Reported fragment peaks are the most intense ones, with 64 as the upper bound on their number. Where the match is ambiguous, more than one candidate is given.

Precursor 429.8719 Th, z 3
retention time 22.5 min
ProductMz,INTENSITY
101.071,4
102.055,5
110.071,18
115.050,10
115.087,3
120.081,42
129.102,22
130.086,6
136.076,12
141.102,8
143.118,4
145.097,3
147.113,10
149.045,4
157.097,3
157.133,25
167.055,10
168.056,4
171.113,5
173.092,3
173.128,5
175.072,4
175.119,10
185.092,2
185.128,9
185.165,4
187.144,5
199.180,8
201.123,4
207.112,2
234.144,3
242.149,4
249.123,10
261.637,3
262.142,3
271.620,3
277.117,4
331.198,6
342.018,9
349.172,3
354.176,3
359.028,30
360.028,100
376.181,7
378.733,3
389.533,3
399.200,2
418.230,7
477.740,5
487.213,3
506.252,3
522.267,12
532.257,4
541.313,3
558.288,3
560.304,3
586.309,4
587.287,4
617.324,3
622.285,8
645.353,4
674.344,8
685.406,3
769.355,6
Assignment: FEK(gg)FGM(ox)SPSK (prob. 0.99)
Mods: a diglycine remnant of ubiquitin on K3 and oxidation on M6
Molecular formula: C57H86N14O18S
Matched intensity: 26%
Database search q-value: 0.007
Observed mass: 1286.594 Da
Order not fixed by the main ion series: F1-E2, G5-M6
Peak assignments:
- y1, 147.113
- y2, 234.144
- y3, 331.198
- y4, 418.230
- y6, 622.285
- y7, 769.355
- y8 2+, 506.252
- b2, 277.117
- y1-H2O, 129.102
- y1-NH3, 130.086
- y3-H2O 2+, 157.097
- y6-CH4SO, 558.288
- a2, 249.123
- immonium E, 102.055
- immonium F, 120.081

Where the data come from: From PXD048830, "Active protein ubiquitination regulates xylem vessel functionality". Taxon: Arabidopsis thaliana. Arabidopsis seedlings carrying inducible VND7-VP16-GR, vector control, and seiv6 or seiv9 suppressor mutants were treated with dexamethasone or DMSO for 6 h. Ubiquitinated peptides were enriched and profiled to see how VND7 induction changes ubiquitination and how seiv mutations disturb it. Recorded for this sample: material: seedling; treatment: dexamethasone (DEX); dose: 10 uM; time: 6 h; medium: Murashige and Skoog medium; extract: ubiquitin remnant (K-ε-GG) peptide immunoprecipitation. Protein digestion was performed with trypsin. Tandem mass spectra were obtained on Q Exactive Plus by means of HCD fragmentation.